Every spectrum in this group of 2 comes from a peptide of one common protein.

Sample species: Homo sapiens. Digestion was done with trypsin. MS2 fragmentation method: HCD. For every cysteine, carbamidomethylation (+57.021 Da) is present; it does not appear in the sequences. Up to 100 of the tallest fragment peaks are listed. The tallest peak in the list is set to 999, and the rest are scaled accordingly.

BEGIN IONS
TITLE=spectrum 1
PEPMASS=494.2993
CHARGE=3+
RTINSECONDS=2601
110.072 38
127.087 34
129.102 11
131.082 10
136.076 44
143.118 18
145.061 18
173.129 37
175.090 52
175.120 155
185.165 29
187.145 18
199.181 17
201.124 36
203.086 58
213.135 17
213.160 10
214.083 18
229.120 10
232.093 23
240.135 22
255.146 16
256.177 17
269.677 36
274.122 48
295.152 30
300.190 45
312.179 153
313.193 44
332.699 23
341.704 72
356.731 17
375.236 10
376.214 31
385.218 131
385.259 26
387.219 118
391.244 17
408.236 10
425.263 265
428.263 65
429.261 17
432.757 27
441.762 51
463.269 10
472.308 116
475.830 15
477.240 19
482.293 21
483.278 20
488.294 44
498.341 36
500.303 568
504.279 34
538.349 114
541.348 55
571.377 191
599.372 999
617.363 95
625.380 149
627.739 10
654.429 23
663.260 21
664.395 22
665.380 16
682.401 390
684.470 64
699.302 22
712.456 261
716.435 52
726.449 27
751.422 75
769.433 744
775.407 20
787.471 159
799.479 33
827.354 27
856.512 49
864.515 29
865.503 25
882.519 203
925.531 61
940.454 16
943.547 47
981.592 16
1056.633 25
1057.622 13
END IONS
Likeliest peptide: RVMIVLSGSLLHR (almost certain, 99%)
Fragment annotation:
| m/z | ion |
|---|---|
| 599.372 | b5 |
| 769.433 | y7 |
| 500.303 | b4 |
| 682.401 | y6 |
| 425.263 | y3 |
| 712.456 | b6 |
| 882.519 | y8 |
| 571.377 | a5 |
| 175.120 | y1 |
| 312.179 | y2 |
| 625.380 | y5 |
| 385.218 | y7 2+ |
| 387.219 | b3 |
| 472.308 | a4 |
| 538.349 | y4 |
| 751.422 | y7-H2O |
| 341.704 | y6 2+ |
| 925.531 | b9-H2O |
| 441.762 | y8 2+ |
| 856.512 | b8 |
| 943.547 | b9 |
| 300.190 | b5 2+ |
| 488.294 | prec-H2O 3+ |
| 313.193 | y5 2+ |
| 110.072 | Imm-H |
| 173.129 | int LS-CO |
| 269.677 | y4 2+ |
| 201.124 | int LS |
| 376.214 | y7-H2O 2+ |
| 295.152 | y2-NH3 |
| 864.515 | y8-H2O |
| 185.165 | int IV-CO |
| 432.757 | y8-H2O 2+ |
| 1056.633 | b10 |
| 332.699 | y6-H2O 2+ |
| 232.093 | int SGS |
| 664.395 | y6-H2O |
| 482.293 | b4-H2O |
| 483.278 | b4-NH3 |
| 145.061 | int SG |
| 214.083 | int SGS-H2O |
| 256.177 | b2 |
| 213.135 | y3 2+ |
| 391.244 | b7-H2O 2+ |
| 356.731 | b6 2+ |
| 665.380 | y6-NH3 |
| 981.592 | y9 |
| 213.160 | int IV |
| 463.269 | b9-H2O 2+ |
| 408.236 | y3-NH3 |

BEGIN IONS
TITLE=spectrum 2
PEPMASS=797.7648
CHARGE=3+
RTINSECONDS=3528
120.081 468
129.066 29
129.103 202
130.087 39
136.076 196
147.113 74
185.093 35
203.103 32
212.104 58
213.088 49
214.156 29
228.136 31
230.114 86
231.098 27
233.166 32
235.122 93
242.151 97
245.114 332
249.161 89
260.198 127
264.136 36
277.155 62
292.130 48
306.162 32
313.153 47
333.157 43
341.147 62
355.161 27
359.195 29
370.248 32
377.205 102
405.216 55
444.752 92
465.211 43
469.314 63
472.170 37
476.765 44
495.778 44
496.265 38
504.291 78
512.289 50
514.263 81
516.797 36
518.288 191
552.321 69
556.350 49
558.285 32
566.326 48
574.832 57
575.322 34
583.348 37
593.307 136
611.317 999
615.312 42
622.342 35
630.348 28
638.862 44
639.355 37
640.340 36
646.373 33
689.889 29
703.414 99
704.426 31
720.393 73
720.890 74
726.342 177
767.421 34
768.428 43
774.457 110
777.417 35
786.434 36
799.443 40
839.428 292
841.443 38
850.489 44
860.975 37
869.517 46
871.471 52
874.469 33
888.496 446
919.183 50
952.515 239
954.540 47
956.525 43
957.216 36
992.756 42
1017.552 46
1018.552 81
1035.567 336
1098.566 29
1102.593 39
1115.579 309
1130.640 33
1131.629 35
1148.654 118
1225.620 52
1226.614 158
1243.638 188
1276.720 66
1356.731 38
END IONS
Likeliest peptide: AGLKVSFANFIQYLLDPHTEK (almost certain, 99%)
Fragment annotation:
| m/z | ion |
|---|---|
| 611.317 | y5 |
| 120.081 | Imm-F |
| 888.496 | b9 |
| 1035.567 | b10 |
| 1115.579 | y9 |
| 839.428 | y7 |
| 952.515 | y8 |
| 129.103 | y1-H2O |
| 136.076 | Imm-Y |
| 518.288 | b10 2+ |
| 1243.638 | y10 |
| 726.342 | y6 |
| 1226.614 | y10-NH3 |
| 593.307 | y5-H2O |
| 1148.654 | b11 |
| 774.457 | b8 |
| 377.205 | y3 |
| 703.414 | b7 |
| 242.151 | b3 |
| 235.122 | int PH |
| 444.752 | b9 2+ |
| 249.161 | int YL-CO |
| 514.263 | y4 |
| 1018.552 | b10-NH3 |
| 720.890 | b13 2+ M+1 |
| 147.113 | y1 |
| 720.393 | b13 2+ |
| 1276.720 | b12 |
| 469.314 | b5 |
| 277.155 | int YL |
| 574.832 | b11 2+ |
| 405.216 | int IQY |
| 871.471 | b9-NH3 |
| 1225.620 | y10-H2O |
| 213.088 | int DP |
| 556.350 | b6 |
| 292.130 | int QY |
| 1017.552 | b10-H2O |
| 476.765 | y8 2+ |
| 638.862 | b12 2+ |
| 768.428 | b14-NH3 2+ |
| 465.211 | int PHTE |
| 333.157 | int FAN |
| 130.087 | y1-NH3 |
| 1356.731 | y11 |
| 264.136 | int QY-CO |
| 1131.629 | b11-NH3 |
| 185.093 | int DP-CO |
| 1130.640 | b11-H2O |
| 370.248 | b4 |
| 558.285 | y9 2+ |
| 306.162 | y5 2+ |
| 203.103 | int TE-CO |
| 129.066 | b2 |
| 1098.566 | y9-NH3 |
| 214.156 | a3 |
| 359.195 | y3-H2O |
| 630.348 | b12-NH3 2+ |
| 231.098 | int TE |
| 355.161 | y6-NH3 2+ |

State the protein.
Carbohydrate sulfotransferase 12 (CHST12, Q9NRB3).

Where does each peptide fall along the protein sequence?
RVMIVLSGSLLHR (180-192), AGLKVSFANFIQYLLDPHTEK (294-314).

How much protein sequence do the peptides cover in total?
8%, that is 34 of 414 residues.